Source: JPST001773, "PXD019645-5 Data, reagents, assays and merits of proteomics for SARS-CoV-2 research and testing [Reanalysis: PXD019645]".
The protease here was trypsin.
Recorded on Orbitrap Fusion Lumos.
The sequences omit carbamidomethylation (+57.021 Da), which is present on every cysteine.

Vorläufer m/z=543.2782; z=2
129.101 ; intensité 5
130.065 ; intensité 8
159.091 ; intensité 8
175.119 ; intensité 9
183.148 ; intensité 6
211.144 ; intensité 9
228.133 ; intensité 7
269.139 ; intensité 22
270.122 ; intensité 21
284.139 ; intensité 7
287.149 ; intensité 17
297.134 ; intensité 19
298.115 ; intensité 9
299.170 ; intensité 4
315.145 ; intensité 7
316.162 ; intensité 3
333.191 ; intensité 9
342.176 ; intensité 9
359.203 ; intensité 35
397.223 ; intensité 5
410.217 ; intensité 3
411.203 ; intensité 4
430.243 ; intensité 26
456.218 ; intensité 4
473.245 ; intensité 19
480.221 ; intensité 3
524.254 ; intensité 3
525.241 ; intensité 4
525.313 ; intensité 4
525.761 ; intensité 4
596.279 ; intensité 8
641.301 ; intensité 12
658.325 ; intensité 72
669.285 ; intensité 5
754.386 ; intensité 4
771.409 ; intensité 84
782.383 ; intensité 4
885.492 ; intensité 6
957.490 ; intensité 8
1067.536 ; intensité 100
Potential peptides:
* QWLNANPSR [0.99]
Modifications: none
Formula: C47H72N16O14
Mass error: +0.4 ppm
Bonds covered: 6 of 8
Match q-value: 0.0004
Neutral mass: 1084.542 Da
Residues whose order the peaks leave open: N4-A5, P7-S8
Annotation: [(771.41, "y7"), (658.33, "y6"), (359.20, "y3"), (297.13, "b2-H2O"), (473.25, "y4"), (287.15, "a2"), (641.30, "y6-NH3"), (298.12, "b2-NH3"), (175.12, "y1"), (342.18, "y3-NH3"), (596.28, "b5-NH3"), (957.49, "y8"), (159.09, "imm W"), (228.13, "int LN"), (315.15, "b2"), (754.39, "y7-NH3"), (456.22, "y4-NH3"), (525.24, "b4-NH3"), (411.20, "b3-NH3"), (299.17, "int LNA"), (410.22, "b3-H2O")]